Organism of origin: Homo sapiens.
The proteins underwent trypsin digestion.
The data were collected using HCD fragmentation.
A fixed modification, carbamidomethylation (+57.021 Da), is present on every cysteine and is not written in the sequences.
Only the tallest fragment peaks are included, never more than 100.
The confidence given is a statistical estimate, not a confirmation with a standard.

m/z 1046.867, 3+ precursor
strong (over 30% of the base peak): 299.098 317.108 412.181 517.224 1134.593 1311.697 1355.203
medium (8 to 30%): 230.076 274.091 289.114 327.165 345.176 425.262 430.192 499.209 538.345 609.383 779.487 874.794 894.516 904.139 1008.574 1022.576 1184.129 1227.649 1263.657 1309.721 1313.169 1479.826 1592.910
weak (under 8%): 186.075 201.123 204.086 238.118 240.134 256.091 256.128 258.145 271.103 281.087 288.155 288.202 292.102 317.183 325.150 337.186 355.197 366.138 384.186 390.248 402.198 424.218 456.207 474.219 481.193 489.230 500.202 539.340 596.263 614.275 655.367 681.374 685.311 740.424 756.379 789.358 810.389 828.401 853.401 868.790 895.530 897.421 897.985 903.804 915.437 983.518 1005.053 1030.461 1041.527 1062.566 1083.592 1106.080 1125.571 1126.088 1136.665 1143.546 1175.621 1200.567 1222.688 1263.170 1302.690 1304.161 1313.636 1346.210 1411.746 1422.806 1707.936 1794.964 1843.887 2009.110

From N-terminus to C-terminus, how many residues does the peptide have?
Number of residues: 31.

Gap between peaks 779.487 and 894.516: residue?
gap=115.029; residue=aspartate (D); residue mass=115.027

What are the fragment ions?
288.202 (y2 +IR), 425.262 (y3 +H), 538.345 (y4 +L), 609.383 (y5 +A), 779.487 (y7 +GL), 390.248 (y7^2), 894.516 (y8 +D), 1022.576 (y9 +Q), 1222.688 (y11 +SL), 1309.721 (y12 +S), 655.367 (y12^2), 1422.806 (y13 +I), 1479.826 (y14 +G), 1592.910 (y15 +L), 1707.936 (y16 +D), 1794.964 (y17 +S), 897.985 (y17^2), 2009.110 (y19 +TL), 1005.053 (y19^2), 1062.566 (y20^2 +D), 1106.080 (y21^2 +S), 1134.593 (y22^2 +G), 1184.129 (y23^2 +V), 1227.649 (y24^2 +S), 1263.170 (y25^2 +A), 1311.697 (y26^2 +P), 1355.203 (y27^2 +S), 1411.746 (y28^2 +L), 230.076 (b2 +(carb)-EG), 317.108 (b3 +S), 430.192 (b4 +L), 517.224 (b5 +S), 614.275 (b6 +P), 685.311 (b7 +A), 1126.088 (y22-NH3^2), 1175.621 (y23-NH3^2), 1302.690 (y26-H2O^2), 1346.210 (y27-H2O^2), 299.098 (b3-H2O), 412.181 (b4-H2O), 499.209 (b5-H2O), 596.263 (b6-H2O), 853.401 (b9-H2O), 289.114 (a3), 402.198 (a4), 489.230 (a5), 201.123 (SL internal), 238.118 (SPA-H2O internal), 240.134 (GSL-H2O internal), 256.128 (SPA internal), 258.145 (GSL internal), 288.155 (SLS internal), 345.176 (GSLS internal), 355.197 (PASV internal)

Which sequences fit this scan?
(carb)-EGSLSPASVGSDTLSDLGISSLQDGLALHIR (prob. 99%)

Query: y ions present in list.
y2, y3, y4, y5, y7, y8, y9, y11, y12, y13, y14, y15, y16, y17, y19, y20, y21, y22, y23, y24, y25, y26, y27 and y28.

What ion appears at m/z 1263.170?
Assignment for m/z 1263.170: y25^2, i.e. the last 25 residues (ASVGSDTLSDLGISSLQDGLALHIR), charge 2+.